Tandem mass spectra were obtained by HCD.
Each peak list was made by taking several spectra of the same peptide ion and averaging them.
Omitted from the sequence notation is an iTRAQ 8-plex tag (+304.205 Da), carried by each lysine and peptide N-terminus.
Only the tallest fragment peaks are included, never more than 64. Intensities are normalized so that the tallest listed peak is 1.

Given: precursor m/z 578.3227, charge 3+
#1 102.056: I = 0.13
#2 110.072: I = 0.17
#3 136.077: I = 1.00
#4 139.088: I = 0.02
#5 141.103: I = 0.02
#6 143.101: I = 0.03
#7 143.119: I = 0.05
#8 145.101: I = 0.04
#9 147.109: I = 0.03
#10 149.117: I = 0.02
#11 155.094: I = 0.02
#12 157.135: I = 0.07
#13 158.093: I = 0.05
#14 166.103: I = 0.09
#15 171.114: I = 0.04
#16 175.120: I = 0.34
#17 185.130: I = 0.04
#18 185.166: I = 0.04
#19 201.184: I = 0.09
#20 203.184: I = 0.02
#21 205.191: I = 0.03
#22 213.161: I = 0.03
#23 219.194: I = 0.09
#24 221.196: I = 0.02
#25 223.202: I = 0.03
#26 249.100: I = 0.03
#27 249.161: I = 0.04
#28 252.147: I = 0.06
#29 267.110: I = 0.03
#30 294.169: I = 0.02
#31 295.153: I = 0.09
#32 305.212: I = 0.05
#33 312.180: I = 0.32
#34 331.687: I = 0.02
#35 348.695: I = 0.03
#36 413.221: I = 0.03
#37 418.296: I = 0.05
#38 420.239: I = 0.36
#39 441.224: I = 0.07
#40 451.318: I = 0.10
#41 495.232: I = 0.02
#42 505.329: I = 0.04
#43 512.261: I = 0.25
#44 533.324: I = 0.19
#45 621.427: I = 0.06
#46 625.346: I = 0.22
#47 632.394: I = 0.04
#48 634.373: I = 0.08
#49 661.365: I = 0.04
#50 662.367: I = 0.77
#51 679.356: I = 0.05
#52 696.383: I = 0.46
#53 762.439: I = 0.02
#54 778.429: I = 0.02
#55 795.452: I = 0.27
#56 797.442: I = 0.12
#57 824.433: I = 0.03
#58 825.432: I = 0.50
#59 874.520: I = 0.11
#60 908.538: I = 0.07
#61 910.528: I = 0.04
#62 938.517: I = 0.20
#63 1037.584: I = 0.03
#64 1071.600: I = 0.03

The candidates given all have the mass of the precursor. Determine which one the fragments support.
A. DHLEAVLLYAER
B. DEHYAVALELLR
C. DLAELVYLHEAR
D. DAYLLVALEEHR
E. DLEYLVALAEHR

DLEYLVALAEHR, option E. b and y ions matched: 2 for A, 2 for B, 5 for C, 4 for D and 16 for E.

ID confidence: 99%
Annotation: Y immonium = 136.08; b(3) = 662.37; b(4) = 825.43; y(6) = 696.38; b(1) = 420.24; y(1) = 175.12; y(2) = 312.18; y(7) = 795.45; y(4) = 512.26; y(5) = 625.35; b(5) = 938.52; b(2) = 533.32; H immonium = 110.07; E immonium = 102.06; a(4) = 797.44; y(2)-NH3 = 295.15; a(3) = 634.37; internal AL-CO = 157.14; y(3) = 441.22; y(8) = 908.54; internal VA-CO = 143.12; cleaved tag = 305.21; y(1)-NH3 = 158.09; y(6)-NH3 = 679.36; internal VA = 171.11; internal AL = 185.13; internal LV-CO = 185.17; a(5) = 910.53; a(2) = 505.33; internal EH = 267.11; internal EH-H2O = 249.10; y(9) = 1071.60; internal LV = 213.16; b(6) = 1037.58; y(6)(2+) = 348.70; y(4)-NH3 = 495.23; y(7)-NH3 = 778.43; y(2)-H2O = 294.17